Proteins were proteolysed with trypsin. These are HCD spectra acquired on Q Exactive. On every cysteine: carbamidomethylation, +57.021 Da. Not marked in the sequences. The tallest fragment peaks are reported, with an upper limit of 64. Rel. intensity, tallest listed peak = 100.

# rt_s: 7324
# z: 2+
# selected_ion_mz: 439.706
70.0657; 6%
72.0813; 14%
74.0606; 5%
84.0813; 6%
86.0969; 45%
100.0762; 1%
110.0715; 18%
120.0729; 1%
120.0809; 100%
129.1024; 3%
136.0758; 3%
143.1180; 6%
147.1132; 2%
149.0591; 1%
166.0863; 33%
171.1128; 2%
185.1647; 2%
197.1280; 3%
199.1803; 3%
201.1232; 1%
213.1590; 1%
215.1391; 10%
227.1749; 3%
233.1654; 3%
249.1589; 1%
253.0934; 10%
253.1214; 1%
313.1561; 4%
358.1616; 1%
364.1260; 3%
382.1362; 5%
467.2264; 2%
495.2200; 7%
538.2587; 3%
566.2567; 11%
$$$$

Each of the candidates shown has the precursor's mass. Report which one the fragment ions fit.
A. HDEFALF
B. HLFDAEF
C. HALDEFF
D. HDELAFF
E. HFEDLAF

Final answer: D, HDELAFF.

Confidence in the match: near certain
Fragment matches: y1 (166.0863); y2 (313.1561); b2 (253.0934); b3 (382.1362); b4 (495.2200); b5 (566.2567); b3-18 (364.1260); a4 (467.2264); a5 (538.2587); internal DEL (358.1616); immonium L/I (86.0969); immonium H (110.0715); immonium F (120.0809)